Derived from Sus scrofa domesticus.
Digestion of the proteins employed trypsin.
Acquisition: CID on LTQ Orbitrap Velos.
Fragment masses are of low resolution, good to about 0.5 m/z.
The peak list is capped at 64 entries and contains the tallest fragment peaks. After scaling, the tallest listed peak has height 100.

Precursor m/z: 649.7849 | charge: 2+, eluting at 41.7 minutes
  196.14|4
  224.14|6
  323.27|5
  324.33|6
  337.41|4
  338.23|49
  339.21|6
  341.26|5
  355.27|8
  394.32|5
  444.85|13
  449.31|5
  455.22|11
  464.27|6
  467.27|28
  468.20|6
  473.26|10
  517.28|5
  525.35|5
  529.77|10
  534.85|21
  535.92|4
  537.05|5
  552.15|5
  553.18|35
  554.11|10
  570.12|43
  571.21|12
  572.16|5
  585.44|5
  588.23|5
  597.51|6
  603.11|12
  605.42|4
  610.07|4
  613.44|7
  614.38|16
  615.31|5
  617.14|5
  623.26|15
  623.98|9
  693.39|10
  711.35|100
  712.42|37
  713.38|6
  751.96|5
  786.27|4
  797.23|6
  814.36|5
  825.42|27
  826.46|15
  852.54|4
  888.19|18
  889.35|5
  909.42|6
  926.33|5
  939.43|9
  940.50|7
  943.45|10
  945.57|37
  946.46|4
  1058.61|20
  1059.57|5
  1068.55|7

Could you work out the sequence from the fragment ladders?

The precursor, m/z 649.7849 with charge state 2+, has neutral mass 1297.555 Da.

y series, read from the C-terminus, beginning at water plus a proton (19.018):
y2 338.23: +319.21 = a gap that may be R + Y (this step gives no order)
y3 467.27: +129.04 = E
y4 614.38: +147.11 = F
y5 711.35: +96.97 = P
y6 825.42: +114.07 = N
y7 939.43: +114.01 = N
y8 1068.55: +129.12 = E
Delta (MH+ - last y): 230.01 = a gap that may be D + D, or E + T, or M + V (this step gives no order)

What the steps support is <230.01>ENNPFE<319.21>; they leave the rest open.

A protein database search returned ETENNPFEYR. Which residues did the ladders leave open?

230.01 = ET (calculated 230.090)
319.21 = YR (calculated 319.164)
Its calculated mass is 1297.557 Da, and the precursor gives 1297.555.

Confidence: 0.99
Ion assignments:
ion	m/z
y2	338.23
y3-H2O	449.31
y3	467.27
y3 13C	468.20
y8^2	534.85
y9^2	585.44
b5	588.23
y4	614.38
y4 13C	615.31
y5-H2O	693.39
y5	711.35
y5 13C	712.42
b7-H2O	814.36
y6	825.42
y6 13C	826.46
y7	939.43
y7 13C	940.50
b8-H2O	943.45
y8	1068.55